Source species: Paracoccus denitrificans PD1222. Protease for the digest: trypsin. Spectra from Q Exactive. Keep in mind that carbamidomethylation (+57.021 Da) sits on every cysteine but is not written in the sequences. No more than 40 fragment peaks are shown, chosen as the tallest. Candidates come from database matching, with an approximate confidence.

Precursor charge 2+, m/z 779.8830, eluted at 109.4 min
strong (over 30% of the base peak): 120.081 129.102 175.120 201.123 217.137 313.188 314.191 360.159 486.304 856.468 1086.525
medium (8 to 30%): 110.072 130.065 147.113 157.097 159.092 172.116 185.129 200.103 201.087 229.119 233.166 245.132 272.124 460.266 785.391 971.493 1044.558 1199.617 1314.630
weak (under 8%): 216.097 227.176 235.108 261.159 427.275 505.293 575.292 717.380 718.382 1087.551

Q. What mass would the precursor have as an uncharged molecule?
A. 1557.751 Da, which is the difference m/z − 1.00728 multiplied by 2.

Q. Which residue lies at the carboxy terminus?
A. Residue: arginine (R).

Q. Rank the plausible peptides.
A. MLDLDDPALDWVR
ID confidence: almost certain
Next best: none

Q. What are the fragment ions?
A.
imm W: 159.09
y(1): 175.12
AL internal: 185.13
LD-CO internal: 201.12
a(2): 217.14
LD internal: 229.12
b(2): 245.13
b(3): 360.16
y(3): 460.27
y(4): 575.29
y(7): 856.47
y(8): 971.49
y(9): 1086.53
y(10): 1199.62
y(11): 1314.63